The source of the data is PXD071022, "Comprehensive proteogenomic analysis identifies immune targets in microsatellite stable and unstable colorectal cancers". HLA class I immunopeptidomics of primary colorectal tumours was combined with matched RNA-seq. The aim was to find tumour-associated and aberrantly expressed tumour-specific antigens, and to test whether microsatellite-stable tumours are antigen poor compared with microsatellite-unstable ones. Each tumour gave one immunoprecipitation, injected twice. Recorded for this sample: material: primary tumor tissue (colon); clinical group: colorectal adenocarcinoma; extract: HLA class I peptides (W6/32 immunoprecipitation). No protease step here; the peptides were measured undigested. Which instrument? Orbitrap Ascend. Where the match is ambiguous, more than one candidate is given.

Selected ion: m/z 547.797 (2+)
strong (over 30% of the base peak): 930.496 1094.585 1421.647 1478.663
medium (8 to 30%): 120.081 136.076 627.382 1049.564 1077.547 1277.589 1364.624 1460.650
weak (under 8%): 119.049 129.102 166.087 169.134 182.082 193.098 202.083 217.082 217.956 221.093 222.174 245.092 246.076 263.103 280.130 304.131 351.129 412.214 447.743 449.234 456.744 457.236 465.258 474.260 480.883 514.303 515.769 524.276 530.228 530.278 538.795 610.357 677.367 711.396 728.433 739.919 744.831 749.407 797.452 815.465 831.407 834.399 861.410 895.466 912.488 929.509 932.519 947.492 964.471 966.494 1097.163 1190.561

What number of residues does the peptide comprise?
It has 9 residues.

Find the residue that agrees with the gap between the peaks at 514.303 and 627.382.
Taking the difference yields 113.079, in agreement with leucine or isoleucine (L/I), residue mass 113.084.

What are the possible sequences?
1) KKQEITSNF | 0.99

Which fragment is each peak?
120.081 is F immonium | 166.087 is y1 | 263.103 is y2-17 | 280.130 is y2 | 456.744 is b8-17(2+) | 465.258 is b8(2+) | 514.303 is b4 | 538.795 is precursor-18(2+) | 610.357 is b5-17 | 627.382 is b5 | 728.433 is b6 | 797.452 is b7-18 | 815.465 is b7 | 912.488 is b8-17 | 929.509 is b8 | 966.494 is y8 | 1094.585 is precursor

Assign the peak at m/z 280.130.
At m/z 280.130 the ion is y2, which denotes the last 2 residues (NF), charge 1+.

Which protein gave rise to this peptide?
Lysine-specific demethylase 7A (KDM7A, Q6ZMT4), residues 688 to 696.

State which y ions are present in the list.
y1, y2 and y8.

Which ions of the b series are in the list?
b4, b5, b6, b7 and b8.